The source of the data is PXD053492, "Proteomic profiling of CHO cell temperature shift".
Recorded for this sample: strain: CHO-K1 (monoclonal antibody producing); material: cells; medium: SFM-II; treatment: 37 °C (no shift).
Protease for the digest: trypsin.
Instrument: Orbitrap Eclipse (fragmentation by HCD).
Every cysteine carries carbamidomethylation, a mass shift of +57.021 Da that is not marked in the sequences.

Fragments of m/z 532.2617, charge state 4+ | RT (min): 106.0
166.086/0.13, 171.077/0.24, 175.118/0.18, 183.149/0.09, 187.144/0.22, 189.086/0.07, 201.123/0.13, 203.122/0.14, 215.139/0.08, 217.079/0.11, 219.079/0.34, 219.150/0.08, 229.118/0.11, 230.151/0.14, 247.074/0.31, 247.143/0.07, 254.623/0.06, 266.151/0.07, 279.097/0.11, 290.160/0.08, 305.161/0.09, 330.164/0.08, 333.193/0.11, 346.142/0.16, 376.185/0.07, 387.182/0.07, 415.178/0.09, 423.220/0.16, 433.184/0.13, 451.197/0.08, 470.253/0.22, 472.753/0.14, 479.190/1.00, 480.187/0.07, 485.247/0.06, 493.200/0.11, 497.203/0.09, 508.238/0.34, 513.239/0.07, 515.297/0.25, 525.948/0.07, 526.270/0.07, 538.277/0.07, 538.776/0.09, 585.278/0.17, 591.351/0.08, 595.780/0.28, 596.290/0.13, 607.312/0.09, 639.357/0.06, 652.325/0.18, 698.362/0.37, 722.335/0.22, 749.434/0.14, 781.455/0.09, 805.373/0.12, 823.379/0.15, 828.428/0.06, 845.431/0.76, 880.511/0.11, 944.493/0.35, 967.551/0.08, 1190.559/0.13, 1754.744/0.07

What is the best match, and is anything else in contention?
TKYDVDTLDMVFLDHWK
Posterior probability: 0.99

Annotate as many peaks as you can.
845.431: y6
698.362: y5
944.493: y7
219.079: internal-DM-CO
508.238: b4
247.074: internal-DM
595.780: y9²⁺
470.253: y3
187.144: internal-TL-CO
722.335: b6
652.325: y10²⁺
585.278: y4
423.220: y6²⁺
346.142: internal-DMV
823.379: b7
230.151: b2
472.753: y7²⁺
201.123: internal-LD-CO
1190.559: y9
805.373: b7-H2O
333.193: y2
279.097: internal-YD
229.118: internal-LD
607.312: b5
538.776: y8²⁺ M+1
219.150: internal-VF-CO
215.139: internal-TL
330.164: internal-DTL
538.277: y8²⁺
247.143: internal-VF
376.185: b3-NH3
254.623: b4²⁺